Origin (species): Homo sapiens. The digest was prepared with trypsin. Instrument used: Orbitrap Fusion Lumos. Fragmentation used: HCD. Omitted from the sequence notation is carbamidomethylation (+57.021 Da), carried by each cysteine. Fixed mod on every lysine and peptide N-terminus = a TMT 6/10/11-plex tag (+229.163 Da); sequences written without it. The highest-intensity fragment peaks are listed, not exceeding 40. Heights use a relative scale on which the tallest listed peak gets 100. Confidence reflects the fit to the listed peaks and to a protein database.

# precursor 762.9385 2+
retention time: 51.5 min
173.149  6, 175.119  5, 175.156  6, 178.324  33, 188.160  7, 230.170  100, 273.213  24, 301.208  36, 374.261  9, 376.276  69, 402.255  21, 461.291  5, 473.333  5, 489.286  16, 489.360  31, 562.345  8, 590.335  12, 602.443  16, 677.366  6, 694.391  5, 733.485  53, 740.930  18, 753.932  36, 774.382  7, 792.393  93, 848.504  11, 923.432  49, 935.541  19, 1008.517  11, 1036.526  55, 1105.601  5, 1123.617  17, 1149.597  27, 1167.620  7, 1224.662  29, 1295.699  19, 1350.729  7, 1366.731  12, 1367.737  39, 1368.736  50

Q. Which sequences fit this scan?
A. ATSTSDMLLK (prob. 0.99)

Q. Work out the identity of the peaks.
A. {"230.170": "tag ion", "273.213": "a1", "301.208": "b1", "374.261": "a2", "376.276": "y1", "402.255": "b2", "461.291": "a3", "489.286": "b3", "489.360": "y2", "590.335": "b4", "602.443": "y3", "677.366": "b5", "733.485": "y4", "753.932": "p-H2O^2+", "774.382": "b6-H2O", "792.393": "b6", "848.504": "y5", "923.432": "b7", "935.541": "y6", "1008.517": "a8", "1036.526": "b8", "1105.601": "y8-H2O", "1123.617": "y8", "1149.597": "b9", "1224.662": "y9"}